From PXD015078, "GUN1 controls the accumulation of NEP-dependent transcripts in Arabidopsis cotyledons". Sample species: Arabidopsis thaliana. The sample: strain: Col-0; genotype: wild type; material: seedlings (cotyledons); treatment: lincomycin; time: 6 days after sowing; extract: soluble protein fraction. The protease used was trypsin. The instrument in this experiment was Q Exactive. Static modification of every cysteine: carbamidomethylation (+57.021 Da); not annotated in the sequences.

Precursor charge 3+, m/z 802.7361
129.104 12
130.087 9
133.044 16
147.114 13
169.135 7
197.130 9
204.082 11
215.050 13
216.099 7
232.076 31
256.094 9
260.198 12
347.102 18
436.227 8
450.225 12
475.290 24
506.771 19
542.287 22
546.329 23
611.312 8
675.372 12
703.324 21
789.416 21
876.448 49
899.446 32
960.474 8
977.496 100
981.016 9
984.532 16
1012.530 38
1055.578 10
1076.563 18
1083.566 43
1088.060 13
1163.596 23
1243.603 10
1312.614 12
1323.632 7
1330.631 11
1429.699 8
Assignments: 129.104 -> y1-H2O; 130.087 -> y1-NH3; 133.044 -> imm C(cam); 147.114 -> y1; 169.135 -> int(PV-CO); 197.130 -> int(PV); 204.082 -> a2; 216.099 -> int(SQ); 232.076 -> b2; 260.198 -> y2; 347.102 -> b3; 450.225 -> b8++; 475.290 -> y4; 506.771 -> b9++; 542.287 -> b10++; 546.329 -> y5; 675.372 -> y6; 703.324 -> b6; 789.416 -> y7; 876.448 -> y8; 899.446 -> b8; 960.474 -> y9-NH3; 977.496 -> y9; 981.016 -> y18++; 984.532 -> a9; 1012.530 -> b9; 1055.578 -> a10; 1076.563 -> y10; 1083.566 -> b10; 1088.060 -> y20++; 1163.596 -> y11; 1243.603 -> b11; 1312.614 -> b12-H2O; 1323.632 -> y12; 1330.631 -> b12; 1429.699 -> b13
Proposed peptide: ACDVTRPVIACSVTSNEASQLK (0.99)
Chemical formula: C98H168N30O36S2 | Intensity explained: 95% | Taxon: Arabidopsis thaliana